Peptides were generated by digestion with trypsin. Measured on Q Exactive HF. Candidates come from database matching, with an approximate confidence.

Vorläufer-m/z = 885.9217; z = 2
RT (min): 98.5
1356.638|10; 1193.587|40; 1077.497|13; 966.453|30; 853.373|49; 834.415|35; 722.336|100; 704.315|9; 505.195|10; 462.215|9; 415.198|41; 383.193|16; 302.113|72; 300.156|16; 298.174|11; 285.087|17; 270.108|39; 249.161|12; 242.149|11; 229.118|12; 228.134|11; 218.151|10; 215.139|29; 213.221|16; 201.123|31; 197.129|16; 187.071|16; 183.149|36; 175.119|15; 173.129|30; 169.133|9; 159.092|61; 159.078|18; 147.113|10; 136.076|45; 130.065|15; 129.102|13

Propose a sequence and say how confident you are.
WDLYVQIMPYDEAK [99%]

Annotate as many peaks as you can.
y1-H2O+ (129.102) | imm(Y) (136.076) | y1+ (147.113) | imm(W) (159.092) | y2-NH3+ (201.123) | y2+ (218.151) | int. VQ (228.134) | int. DL (229.118) | int. QI (242.149) | b2+ (302.113) | b3+ (415.198) | y4+ (462.215) | int. PYDE (505.195) | y6+ (722.336) | y7+ (853.373) | y8+ (966.453) | y9-NH3+ (1077.497) | y10+ (1193.587) | y11+ (1356.638)

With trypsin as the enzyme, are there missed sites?
Missed cleavages: none.